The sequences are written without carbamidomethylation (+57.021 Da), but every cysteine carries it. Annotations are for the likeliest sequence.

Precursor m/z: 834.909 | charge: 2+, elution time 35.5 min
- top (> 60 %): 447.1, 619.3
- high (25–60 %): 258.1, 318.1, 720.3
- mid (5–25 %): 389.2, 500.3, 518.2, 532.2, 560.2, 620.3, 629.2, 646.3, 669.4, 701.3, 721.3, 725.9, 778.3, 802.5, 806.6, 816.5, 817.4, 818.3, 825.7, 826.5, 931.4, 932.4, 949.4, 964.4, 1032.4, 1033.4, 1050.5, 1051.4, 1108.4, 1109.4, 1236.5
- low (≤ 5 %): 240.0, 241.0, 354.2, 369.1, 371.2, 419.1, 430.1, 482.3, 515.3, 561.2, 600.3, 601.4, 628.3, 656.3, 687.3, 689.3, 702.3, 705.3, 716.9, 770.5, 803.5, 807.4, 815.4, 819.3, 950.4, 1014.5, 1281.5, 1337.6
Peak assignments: y5 at 619.3, y6 +T at 720.3, y8 +MI at 964.4, y9 +S at 1051.4, y10 +G at 1108.4, y11 +Q at 1236.5, y12 +T at 1337.6, y12 2+ at 669.4, y13 2+ +L at 725.9, b5 at 561.2, b7 +GS at 705.3, b9 +MI at 949.4, b10 +T at 1050.5, y2-NH3 at 258.1, y7-H2O at 815.4, b6-H2O at 600.3, b7-H2O at 687.3, b9-H2O at 931.4, b10-H2O at 1032.4, precursor-H2O 2+ at 825.7, y5 M+1 at 620.3, y6 M+1 at 721.3, b9 M+1 at 950.4, y10 M+1 at 1109.4
Call: FALTQGSMITPSCQK, 0.99
Modifications: only the fixed ones
Calculated mass: 1667.8011 Da
Intensity explained: 49%
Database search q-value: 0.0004
Peptide ends: one end was not made by the enzyme

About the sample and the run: Run on Orbitrap Fusion ETD, fragmented with CID. Expect fragment mass errors of up to 0.5 m/z. Sample: chemically synthesised peptides.